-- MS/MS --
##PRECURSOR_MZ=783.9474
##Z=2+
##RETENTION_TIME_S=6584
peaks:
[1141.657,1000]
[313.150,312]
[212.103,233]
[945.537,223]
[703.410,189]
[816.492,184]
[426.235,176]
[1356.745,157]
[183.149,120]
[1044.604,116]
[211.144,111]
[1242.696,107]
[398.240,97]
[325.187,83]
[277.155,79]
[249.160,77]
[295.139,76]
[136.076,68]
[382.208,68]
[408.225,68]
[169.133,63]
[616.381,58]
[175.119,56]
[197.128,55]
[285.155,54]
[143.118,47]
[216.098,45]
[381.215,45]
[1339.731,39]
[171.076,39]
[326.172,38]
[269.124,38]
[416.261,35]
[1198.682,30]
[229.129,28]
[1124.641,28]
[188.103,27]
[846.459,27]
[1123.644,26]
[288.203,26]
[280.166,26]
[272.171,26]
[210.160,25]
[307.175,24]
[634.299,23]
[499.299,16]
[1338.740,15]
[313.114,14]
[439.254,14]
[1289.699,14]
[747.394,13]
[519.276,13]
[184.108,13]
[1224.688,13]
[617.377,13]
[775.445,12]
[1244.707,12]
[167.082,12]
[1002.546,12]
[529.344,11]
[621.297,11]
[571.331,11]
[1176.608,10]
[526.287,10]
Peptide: LPNTPVELSSIQLR (prob. 99%)
Mods: none | Formula: C69H119N19O22 | Precursor mass error: +1.6 ppm | Residues the ladder does not order: L1-P2
Identified fragments: 169.133 (int PV-CO); 175.119 (y1); 183.149 (a2); 184.108 (int PN-CO); 188.103 (int NT-CO); 197.128 (int PV); 211.144 (b2); 212.103 (int PN); 216.098 (int NT); 288.203 (y2); 295.139 (int PNT-H2O); 307.175 (b3-H2O); 313.150 (int PNT); 325.187 (b3); 326.172 (int PVE); 398.240 (a4); 408.225 (b4-H2O); 416.261 (y3); 426.235 (b4); 439.254 (int PVEL); 526.287 (int PVELS); 529.344 (y4); 571.331 (y10 2+); 616.381 (y5); 703.410 (y6); 816.492 (y7); 945.537 (y8); 1044.604 (y9); 1123.644 (y10-H2O); 1124.641 (y10-H2O iso1); 1141.657 (y10); 1224.688 (y11-H2O); 1242.696 (y11); 1338.740 (y12-H2O); 1339.731 (y12-NH3); 1356.745 (y12)
Apparently also in the isolation window: YLLSSGVVLDGDISK/2 at m/z 783.43, with 277.155 (b2); 519.276 (y5); 846.459 (y8); 1002.546 (y10); 1176.608 (y12); 1289.699 (y13)

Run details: Recorded for this sample: organism: Helicobacter pylori. Digestion was done with trypsin.